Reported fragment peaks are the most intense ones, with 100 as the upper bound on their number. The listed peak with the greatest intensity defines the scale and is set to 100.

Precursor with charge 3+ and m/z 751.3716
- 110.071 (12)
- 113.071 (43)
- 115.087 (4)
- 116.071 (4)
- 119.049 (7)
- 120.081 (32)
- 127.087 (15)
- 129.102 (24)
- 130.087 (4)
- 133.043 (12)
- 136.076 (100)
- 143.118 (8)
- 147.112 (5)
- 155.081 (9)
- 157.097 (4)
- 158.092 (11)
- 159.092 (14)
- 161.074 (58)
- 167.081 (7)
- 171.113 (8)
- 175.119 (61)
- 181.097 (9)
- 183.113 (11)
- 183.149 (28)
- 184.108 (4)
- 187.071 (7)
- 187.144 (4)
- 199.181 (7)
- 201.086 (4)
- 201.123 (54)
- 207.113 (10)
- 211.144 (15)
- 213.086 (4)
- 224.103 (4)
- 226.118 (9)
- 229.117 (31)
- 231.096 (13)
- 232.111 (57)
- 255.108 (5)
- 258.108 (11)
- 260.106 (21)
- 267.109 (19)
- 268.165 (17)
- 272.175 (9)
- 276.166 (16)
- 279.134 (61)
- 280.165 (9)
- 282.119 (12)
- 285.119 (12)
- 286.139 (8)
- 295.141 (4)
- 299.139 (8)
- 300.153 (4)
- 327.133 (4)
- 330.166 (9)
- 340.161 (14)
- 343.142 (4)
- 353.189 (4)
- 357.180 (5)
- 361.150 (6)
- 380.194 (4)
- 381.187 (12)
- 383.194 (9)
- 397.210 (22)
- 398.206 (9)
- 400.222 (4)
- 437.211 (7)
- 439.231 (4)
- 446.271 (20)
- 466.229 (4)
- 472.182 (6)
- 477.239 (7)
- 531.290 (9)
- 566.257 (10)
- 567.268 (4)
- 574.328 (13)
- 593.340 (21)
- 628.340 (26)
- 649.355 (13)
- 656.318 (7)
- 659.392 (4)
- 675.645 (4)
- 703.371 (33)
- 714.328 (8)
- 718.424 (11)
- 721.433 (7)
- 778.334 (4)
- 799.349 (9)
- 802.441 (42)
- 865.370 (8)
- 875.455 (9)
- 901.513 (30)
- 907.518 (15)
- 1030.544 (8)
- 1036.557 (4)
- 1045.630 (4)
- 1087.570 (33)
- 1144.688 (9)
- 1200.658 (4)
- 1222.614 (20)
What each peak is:
175.119 y1
593.340 y5
721.433 y6
907.518 y7
1036.557 y8
1222.614 y10
260.106 b2
361.150 b3
158.092 y1-NH3
343.142 b3-H2O
472.182 b4-H2O
161.074 a1
232.111 a2
258.108 int AAD
300.153 int EVA
330.166 int TEV
136.076 imm(Y)
159.092 imm(W)
Candidates:
* (cam)-MATEVAADALGEEWKGYVVR (uncertain, 40%)
* something else (uncertain, 60%)
Neutral mass: 2251.093 Da

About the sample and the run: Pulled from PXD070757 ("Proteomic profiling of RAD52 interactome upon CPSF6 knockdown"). The specimen is from Homo sapiens. Sample details: strain: HEK293T; material: cells; genotype: control shRNA; treatment: RAD52-FLAG bait; extract: anti-FLAG immunoprecipitation. Protein cleavage by trypsin. Acquisition details: instrument Q Exactive, fragmentation HCD.